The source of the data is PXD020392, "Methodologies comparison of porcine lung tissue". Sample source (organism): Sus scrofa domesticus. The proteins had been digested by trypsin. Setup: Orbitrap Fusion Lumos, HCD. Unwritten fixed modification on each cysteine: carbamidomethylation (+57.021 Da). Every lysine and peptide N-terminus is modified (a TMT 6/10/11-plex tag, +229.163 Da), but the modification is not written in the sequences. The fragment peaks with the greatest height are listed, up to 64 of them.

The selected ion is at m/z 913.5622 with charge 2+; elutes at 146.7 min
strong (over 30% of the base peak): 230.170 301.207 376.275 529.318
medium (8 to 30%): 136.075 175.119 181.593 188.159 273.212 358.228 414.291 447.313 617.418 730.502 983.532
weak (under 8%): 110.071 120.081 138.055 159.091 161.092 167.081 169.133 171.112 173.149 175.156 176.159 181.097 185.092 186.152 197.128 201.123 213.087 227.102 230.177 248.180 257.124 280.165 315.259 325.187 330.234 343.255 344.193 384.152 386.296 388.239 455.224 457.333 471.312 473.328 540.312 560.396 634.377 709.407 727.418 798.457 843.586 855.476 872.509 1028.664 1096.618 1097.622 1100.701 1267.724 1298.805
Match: ALDPTAGQLLGLAK
Est. probability: 0.99
Modified residues: only the fixed ones
Calculated monoisotopic mass: 1825.1079 Da
Precursor mass error: +1.1 ppm
Matched intensity: 67%
Bonds covered: 12 of 13
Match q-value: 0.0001
Precursor neutral mass: 1825.110 Da
Order not shown by the fragments: P4-T5
What each peak is:
* 171.112 = int(LG)
* 185.092 = int(DP-CO)
* 213.087 = int(DP)
* 230.170 = cleaved tag
* 257.124 = int(AGQ)
* 273.212 = a1
* 301.207 = b1
* 376.275 = y1
* 386.296 = a2
* 414.291 = b2
* 447.313 = y2
* 455.224 = int(PTAGQ)
* 529.318 = b3
* 560.396 = y3
* 617.418 = y4
* 709.407 = b5-H2O
* 727.418 = b5
* 730.502 = y5
* 798.457 = b6
* 843.586 = y6
* 855.476 = b7
* 983.532 = b8
* 1028.664 = y8
* 1096.618 = b9
* 1097.622 = b9 isotope